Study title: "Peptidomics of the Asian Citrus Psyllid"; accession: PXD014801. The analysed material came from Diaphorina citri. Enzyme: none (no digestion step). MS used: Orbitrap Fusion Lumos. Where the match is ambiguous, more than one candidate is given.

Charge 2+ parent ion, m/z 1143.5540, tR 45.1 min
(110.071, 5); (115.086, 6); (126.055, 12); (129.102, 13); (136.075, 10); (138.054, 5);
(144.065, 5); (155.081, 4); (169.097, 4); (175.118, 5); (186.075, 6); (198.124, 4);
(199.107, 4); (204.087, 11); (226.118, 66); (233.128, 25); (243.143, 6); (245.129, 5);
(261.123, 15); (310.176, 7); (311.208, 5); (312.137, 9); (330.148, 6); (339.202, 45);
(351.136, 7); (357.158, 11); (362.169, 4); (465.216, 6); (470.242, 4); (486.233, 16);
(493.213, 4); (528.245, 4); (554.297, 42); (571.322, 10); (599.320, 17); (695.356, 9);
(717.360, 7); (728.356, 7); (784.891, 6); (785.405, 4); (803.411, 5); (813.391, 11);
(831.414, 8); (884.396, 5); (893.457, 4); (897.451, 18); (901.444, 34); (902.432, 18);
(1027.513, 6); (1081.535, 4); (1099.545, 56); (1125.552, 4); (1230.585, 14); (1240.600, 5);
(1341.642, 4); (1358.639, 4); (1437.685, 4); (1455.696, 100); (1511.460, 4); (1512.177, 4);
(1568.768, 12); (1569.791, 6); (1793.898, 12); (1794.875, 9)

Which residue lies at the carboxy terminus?
K (lysine).

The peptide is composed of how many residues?
Residue count: 19.

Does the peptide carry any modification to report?
None.

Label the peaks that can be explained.
310.176 = y2; 554.297 = y4; 717.360 = y5; 901.444 = y7; 1099.545 = y9; 1230.585 = y10; 1358.639 = y11; 1455.696 = y12; 728.356 = y12++; 1568.768 = y13; 784.891 = y13++; 1793.898 = y15; 897.451 = y15++; 1027.513 = y17++; 330.148 = b3; 493.213 = b4; 831.414 = b7; 129.102 = y1-H2O; 1081.535 = y9-H2O; 1437.685 = y12-H2O; 312.137 = b3-H2O; 813.391 = b7-H2O; 465.216 = a4; 803.411 = a7; 198.124 = internal PQ-CO; 199.107 = internal TP; 226.118 = internal PQ; 233.128 = internal PY-CO; 245.129 = internal PF; 261.123 = internal PY; 339.202 = internal PQL; 357.158 = internal PQM; 362.169 = internal TPY; 470.242 = internal LPQM; 486.233 = internal PYPQ; 599.320 = internal PYPQL; 695.356 = internal PQLPQM; 136.075 = imm. Y

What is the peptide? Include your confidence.
MTPYPQLPQMPTPSYPFYK
Conf.: almost certain, 99%

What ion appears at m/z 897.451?
Ion: y15++. m/z: 897.451. Corresponds to the last 15 residues (PQLPQMPTPSYPFYK), charge 2+.

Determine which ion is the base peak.
The peak at m/z 1455.696 is y12: the last 12 residues (PQMPTPSYPFYK), charge 1+.

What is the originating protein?
Vacuolar protein sorting-associated protein 37C isoform X1 (LOC103507756, A0A1S3CYP5), residues 217 to 235.

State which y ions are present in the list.
y2, y4, y5, y7, y9, y10, y11, y12, y13, y15 and y17.